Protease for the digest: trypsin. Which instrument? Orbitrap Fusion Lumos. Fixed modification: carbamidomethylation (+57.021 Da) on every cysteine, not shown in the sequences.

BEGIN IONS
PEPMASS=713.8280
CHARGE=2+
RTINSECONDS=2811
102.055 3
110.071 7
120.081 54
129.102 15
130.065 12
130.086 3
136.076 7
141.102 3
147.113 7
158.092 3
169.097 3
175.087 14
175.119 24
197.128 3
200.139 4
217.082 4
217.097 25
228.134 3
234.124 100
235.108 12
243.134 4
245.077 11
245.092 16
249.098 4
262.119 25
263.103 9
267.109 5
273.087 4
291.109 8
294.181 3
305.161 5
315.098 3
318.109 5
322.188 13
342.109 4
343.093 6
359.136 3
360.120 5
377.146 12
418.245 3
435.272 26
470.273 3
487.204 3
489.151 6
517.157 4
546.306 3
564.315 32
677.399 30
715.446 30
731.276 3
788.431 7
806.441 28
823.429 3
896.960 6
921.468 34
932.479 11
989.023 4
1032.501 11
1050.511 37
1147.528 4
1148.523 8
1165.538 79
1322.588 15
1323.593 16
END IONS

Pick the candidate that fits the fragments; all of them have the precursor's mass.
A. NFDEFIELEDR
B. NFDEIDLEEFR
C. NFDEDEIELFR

(C)

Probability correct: 99%
Fragment assignments: Imm-E 102.06, Imm-F 120.08, y1-NH3 158.09, y1 175.12, DE-CO internal 217.08, a2 234.12, FD-CO internal 235.11, EI internal 243.13, DE internal 245.08, b2-NH3 245.09, b2 262.12, FD internal 263.10, y2-NH3 305.16, y2 322.19, b3-H2O 359.14, b3-NH3 360.12, b3 377.15, y3-NH3 418.25, y3 435.27, EDEI internal 487.20, y4-H2O 546.31, y4 564.32, y5 677.40, y6-H2O 788.43, y6 806.44, y7 921.47, y8-H2O 1032.50, y8 1050.51, y9-H2O 1147.53, y9 1165.54